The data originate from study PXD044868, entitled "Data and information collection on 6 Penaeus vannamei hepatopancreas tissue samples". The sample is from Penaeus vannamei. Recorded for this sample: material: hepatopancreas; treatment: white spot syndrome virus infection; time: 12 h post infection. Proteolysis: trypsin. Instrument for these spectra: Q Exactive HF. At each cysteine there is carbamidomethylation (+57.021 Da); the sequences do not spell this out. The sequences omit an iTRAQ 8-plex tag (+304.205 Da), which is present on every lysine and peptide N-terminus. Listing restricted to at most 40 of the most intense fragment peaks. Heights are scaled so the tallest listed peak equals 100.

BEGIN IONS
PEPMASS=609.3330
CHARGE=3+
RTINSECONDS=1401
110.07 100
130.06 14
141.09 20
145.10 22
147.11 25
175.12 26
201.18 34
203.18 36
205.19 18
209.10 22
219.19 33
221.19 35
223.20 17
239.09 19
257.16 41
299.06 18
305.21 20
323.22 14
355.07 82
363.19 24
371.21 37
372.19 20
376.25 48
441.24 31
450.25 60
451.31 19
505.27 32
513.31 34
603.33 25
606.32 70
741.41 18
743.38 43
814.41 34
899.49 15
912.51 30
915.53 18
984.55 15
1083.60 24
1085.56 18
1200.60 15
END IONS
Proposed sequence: AHLDTGLAHTTTGAR, probability 99%
Modified residues: only the fixed ones
Molecular formula: C70[13C]7H128N25[15N]O25
Precursor error: +1.2 ppm
Protein match: Large ribosomal subunit protein uL18 (C7M84_023450, A0A3R7MQM8)
Stretches of unproven order: T5-G6, T11-A14
Assignments: imm. H 110.07; y1 175.12; int(AH) 209.10; b2++ 257.16; y7-H2O++ 363.19; b4++ 371.21; y7++ 372.19; b1 376.25; b6-H2O++ 441.24; b6++ 450.25; y5 505.27; b2 513.31; p-H2O+++ 603.33; y6 606.32; b4 741.41; y7 743.38; y8 814.41; b6 899.49; b8 1083.60; y11 1085.56; y12 1200.60